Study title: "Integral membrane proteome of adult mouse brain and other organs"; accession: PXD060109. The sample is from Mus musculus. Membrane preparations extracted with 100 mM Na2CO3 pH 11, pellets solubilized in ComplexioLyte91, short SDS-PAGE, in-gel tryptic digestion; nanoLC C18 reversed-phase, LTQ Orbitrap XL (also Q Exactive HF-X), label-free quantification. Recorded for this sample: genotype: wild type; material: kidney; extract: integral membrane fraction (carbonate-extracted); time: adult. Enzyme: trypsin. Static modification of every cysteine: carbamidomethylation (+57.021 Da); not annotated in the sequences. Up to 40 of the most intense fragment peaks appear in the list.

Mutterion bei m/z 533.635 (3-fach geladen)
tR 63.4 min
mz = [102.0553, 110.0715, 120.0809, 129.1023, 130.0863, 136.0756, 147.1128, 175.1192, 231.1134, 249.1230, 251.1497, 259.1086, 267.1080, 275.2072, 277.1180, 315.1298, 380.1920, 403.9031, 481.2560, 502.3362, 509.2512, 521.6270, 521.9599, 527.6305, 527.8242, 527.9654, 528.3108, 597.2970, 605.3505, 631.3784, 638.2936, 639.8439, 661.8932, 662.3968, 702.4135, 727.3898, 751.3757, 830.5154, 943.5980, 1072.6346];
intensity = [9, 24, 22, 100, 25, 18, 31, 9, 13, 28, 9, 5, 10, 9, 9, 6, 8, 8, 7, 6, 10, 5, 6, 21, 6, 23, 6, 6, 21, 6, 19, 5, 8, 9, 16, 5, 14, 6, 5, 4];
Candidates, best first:
- EFLHELKAENIKK, 99%
Modified residues: none | Chemical formula: C73H119N19O21 | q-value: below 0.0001 | Source protein: Glutamate carboxypeptidase 2 (Folh1, O35409) | Location: 62-74 | Organism: Mus musculus | Residues the ladder does not order: E1-F2, N10-I11
Fragment annotation: a1+ = 102.0553; imm H = 110.0715; imm F = 120.0809; y1-H2O+ = 129.1023; y1-NH3+ = 130.0863; y1+ = 147.1128; a2+ = 249.1230; int(LH) = 251.1497; b2-H2O+ = 259.1086; int(HE) = 267.1080; y2+ = 275.2072; b2+ = 277.1180; int(AEN) = 315.1298; int(LHE) = 380.1920; y10+++ = 403.9031; y4+ = 502.3362; b4-H2O+ = 509.2512; prec-H2O+++ = 527.6305; prec-H2O+++ M+1 = 527.9654; y9-NH3++ = 528.3108; b10-H2O++ = 597.2970; y10++ = 605.3505; y5+ = 631.3784; b5-H2O+ = 638.2936; y11++ = 661.8932; y11++ M+1 = 662.3968; y6+ = 702.4135; b6-H2O+ = 751.3757; y7+ = 830.5154; y8+ = 943.5980; y9+ = 1072.6346